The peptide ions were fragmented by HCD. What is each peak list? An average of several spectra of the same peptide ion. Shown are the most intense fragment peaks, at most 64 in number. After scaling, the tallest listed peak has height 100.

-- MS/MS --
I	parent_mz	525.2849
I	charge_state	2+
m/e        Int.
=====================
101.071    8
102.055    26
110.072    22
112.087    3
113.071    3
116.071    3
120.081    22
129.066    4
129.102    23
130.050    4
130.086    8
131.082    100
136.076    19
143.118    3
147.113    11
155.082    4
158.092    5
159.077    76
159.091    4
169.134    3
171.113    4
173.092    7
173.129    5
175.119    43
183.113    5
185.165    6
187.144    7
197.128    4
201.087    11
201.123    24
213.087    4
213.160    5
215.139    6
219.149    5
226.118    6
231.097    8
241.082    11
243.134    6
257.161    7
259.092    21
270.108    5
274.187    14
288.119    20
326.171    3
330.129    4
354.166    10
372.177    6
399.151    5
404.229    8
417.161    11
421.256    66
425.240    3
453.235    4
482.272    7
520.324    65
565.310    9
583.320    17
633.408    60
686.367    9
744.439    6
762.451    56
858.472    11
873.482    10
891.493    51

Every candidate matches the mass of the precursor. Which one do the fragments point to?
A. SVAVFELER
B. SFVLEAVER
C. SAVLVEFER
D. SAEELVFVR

It is D, SAEELVFVR. A count of matched b and y ions gives 1 for A, 1 for B, 3 for C and 10 for D.

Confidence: 99%
Annotated peaks: {"102.055": "imm E", "112.087": "imm R-NH3", "120.081": "imm F", "131.082": "a2+", "158.092": "y1-NH3+", "159.077": "b2+", "173.092": "int(AE-CO)", "175.119": "y1+", "185.165": "int(LV-CO)", "201.087": "int(AE)", "213.160": "int(LV)", "215.139": "int(EL-CO)", "231.097": "int(EE-CO)", "241.082": "int(EE-H2O)", "243.134": "int(EL)", "257.161": "y2-NH3+", "259.092": "int(EE)", "270.108": "b3-H2O+", "274.187": "y2+", "288.119": "b3+", "330.129": "int(AEE)", "354.166": "int(EEL-H2O)", "372.177": "int(EEL)", "399.151": "b4-H2O+", "404.229": "y3-NH3+", "417.161": "b4+", "421.256": "y3+", "520.324": "y4+", "633.408": "y5+", "744.439": "y6-H2O+", "762.451": "y6+", "873.482": "y7-H2O+", "891.493": "y7+"}